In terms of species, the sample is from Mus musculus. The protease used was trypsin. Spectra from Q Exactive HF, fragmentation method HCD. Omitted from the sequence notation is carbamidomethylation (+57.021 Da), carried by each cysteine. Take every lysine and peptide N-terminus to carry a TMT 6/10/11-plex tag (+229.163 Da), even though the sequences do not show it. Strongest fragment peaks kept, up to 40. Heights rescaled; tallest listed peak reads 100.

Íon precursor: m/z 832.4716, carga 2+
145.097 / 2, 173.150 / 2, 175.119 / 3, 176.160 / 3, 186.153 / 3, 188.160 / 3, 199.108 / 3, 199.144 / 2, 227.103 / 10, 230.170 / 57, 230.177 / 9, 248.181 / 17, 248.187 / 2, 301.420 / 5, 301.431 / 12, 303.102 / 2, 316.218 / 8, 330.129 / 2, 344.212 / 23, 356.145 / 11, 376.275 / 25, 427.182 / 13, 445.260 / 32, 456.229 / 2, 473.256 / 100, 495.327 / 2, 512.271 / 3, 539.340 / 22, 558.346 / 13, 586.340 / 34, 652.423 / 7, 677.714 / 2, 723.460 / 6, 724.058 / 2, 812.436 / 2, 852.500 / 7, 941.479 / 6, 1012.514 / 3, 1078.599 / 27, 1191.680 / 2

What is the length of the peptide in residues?
10 residues long.

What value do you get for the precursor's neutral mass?
It is 1662.929 Da, since (m/z − 1.00728) × 2 gives that value.

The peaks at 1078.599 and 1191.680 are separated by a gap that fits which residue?
gap=113.081; residue=leucine or isoleucine (L/I); residue mass=113.084

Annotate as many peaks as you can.
376.275 y1 | 539.340 y2 | 652.423 y3 | 723.460 y4 | 852.500 y5 | 1078.599 y7 | 1191.680 y8 | 344.212 b1 | 473.256 b2 | 586.340 b3 | 812.436 b5 | 941.479 b6 | 1012.514 b7 | 456.229 b2-NH3 | 316.218 a1 | 445.260 a2 | 558.346 a3 | 199.108 internal-PE-CO | 227.103 internal-PE | 330.129 internal-EEA | 356.145 internal-PEE | 427.182 internal-PEEA | 230.170 tag ion

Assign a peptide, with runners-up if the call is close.
- NEIPEEALYK | 99%

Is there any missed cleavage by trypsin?
Missed sites: 0.

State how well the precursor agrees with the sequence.
m/z calculated: 832.4690. Resulting error: +3.1 ppm.

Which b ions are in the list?
b1, b2, b3, b5, b6 and b7.